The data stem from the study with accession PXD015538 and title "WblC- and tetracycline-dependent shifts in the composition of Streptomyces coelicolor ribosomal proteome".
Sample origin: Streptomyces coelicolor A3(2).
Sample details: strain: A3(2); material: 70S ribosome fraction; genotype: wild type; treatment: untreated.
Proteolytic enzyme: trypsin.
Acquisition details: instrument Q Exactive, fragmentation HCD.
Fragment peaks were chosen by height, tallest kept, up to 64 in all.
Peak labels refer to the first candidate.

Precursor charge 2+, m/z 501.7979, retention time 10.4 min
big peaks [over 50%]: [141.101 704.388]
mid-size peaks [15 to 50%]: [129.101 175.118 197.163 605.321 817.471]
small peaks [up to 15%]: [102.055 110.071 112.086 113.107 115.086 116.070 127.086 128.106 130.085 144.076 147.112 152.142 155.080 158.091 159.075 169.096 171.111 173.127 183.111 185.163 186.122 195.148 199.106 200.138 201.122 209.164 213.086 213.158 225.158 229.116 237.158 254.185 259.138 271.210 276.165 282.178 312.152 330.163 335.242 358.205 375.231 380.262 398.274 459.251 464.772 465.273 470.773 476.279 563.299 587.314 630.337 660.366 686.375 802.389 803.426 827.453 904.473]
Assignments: y1 175.118 | y2 276.165 | y3 375.231 | y4 476.279 | y5 605.321 | y6 704.388 | y7 817.471 | b1 186.122 | b3 398.274 | y1-NH3 158.091 | y2-NH3 259.138 | y3-NH3 358.205 | y4-NH3 459.251 | y5-H2O 587.314 | y6-H2O 686.375 | b2-NH3 282.178 | b3-H2O 380.262 | a2 271.210 | internal-TV-CO 173.127 | internal-TV-H2O 183.111 | internal-IV-CO 185.163 | internal-TV 201.122 | internal-IV 213.158 | internal-VE 229.116 | internal-VET-H2O 312.152 | internal-VET 330.163 | imm. E 102.055 | imm. R-NH3 112.086
Suggested sequence: [Carbamidomethyl]-KIVETVTR (0.80); or K[Carbamidomethyl]IVETVTR (0.05)
The site of the modification is ambiguous.
From protein: Small ribosomal subunit protein uS10 (rpsJ, P66337); Protein's organism: Streptomyces coelicolor; Precursor neutral mass: 1001.581 Da